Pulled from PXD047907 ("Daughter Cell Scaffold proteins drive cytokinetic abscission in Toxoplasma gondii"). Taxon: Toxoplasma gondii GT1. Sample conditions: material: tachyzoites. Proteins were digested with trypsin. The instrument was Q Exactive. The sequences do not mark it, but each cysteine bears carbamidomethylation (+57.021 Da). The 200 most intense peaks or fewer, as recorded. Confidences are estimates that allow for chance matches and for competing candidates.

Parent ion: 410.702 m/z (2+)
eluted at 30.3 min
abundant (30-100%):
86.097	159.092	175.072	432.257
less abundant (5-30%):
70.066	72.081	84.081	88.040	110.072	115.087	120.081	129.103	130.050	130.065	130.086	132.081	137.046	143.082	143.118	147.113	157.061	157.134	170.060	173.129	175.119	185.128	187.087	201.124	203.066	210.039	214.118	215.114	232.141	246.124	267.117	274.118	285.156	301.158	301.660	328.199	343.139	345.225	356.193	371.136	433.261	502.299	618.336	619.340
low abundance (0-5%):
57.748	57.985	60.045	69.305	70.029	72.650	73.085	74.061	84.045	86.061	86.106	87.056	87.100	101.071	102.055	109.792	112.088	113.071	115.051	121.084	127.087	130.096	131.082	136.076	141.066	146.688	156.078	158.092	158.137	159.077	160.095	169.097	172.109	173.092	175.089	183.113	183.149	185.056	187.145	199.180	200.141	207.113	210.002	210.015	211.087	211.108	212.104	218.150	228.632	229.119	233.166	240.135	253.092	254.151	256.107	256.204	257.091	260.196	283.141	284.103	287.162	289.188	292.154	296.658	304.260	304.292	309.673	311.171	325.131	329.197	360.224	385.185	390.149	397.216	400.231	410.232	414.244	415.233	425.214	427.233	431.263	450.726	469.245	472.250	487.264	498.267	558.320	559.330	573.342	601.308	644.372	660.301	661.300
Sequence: DSWSLGR
Estimated confidence: firm, 99%
Mods: none; Chemical formula: C35H53N11O12; Theoretical neutral mass: 819.3875 Da; Cleavages seen: 5 of 6; Protein's organism: Toxoplasma gondii; Precursor neutral mass: 819.389 Da
Annotated peaks:
60.045 → S immonium
86.097 → L/I immonium
87.100 → L/I immonium 13C
88.040 → a1
112.088 → R-NH3 immonium
158.092 → y1-NH3
159.092 → W immonium
160.095 → W immonium 13C
173.129 → int(SL-CO)
175.072 → a2
175.119 → y1
183.113 → int(SL-H2O)
185.056 → b2-H2O
201.124 → int(SL)
203.066 → b2
215.114 → y2-NH3
232.141 → y2
246.124 → int(SW-CO)
256.107 → int(SW-H2O)
274.118 → int(SW)
301.158 → y5-NH3 2+
301.660 → y5-NH3 2+ 13C
309.673 → y5 2+
328.199 → y3-NH3
345.225 → y3
371.136 → b3-H2O
414.244 → y4-H2O
415.233 → y4-NH3
432.257 → y4
433.261 → y4 13C
601.308 → y5-NH3
618.336 → y5
619.340 → y5 13C